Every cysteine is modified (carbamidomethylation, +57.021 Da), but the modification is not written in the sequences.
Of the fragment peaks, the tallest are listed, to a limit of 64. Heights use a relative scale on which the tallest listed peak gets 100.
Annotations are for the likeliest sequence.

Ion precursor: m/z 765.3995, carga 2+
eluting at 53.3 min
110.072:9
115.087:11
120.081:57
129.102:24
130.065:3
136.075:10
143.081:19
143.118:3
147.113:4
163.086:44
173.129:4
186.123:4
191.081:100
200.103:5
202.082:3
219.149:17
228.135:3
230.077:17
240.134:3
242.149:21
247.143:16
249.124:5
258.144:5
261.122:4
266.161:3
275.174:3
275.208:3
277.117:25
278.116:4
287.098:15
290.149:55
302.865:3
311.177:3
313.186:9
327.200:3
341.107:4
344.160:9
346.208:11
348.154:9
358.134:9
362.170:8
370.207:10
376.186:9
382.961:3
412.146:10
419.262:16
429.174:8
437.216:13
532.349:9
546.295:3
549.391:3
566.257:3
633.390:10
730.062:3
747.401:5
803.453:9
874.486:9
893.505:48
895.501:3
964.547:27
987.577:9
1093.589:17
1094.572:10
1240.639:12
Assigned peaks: y1 +K at 147.113, y2 +K at 275.208, y4 +SG at 419.262, y5 +L at 532.349, y6 +T at 633.390, y8 +PY at 893.505, y9 +A at 964.547, y10 +E at 1093.589, y11 +F at 1240.639, b1 +[Carbamyl]-F at 191.081, b2 +V at 290.149, b3 +F at 437.216, b4 +E at 566.257, y1-H2O at 129.102, a1 at 163.086, int. GK at 186.123, int. VF-CO at 219.149, int. LSG-H2O at 240.134, int. VF at 247.143, int. FE-CO at 249.124, int. LSG at 258.144, int. PY at 261.122, int. FE at 277.117, int. PYT-H2O at 344.160, int. FEA at 348.154, int. PYT at 362.170, int. VFE at 376.186, imm(F) at 120.081, imm(Y) at 136.075
Call: [Carbamyl]-FVFEAPYTLSGKK (fairly high, 90%)
Modified residues: carbamylation on the N-terminus
Chemical formula: C73H108N16O20
Monoisotopic mass: 1528.7926 Da
Neutral mass: 1528.784 Da

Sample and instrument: Taxonomy: Homo sapiens. Conditions of this sample: material: lung tissue; clinical group: lung squamous cell carcinoma tumor; method: label-free LC-MS/MS, Q Exactive, basic reversed-phase fractionation; fraction: bRPLC fraction 12. Peptides were produced with trypsin as the protease. Tandem mass spectra were obtained by HCD.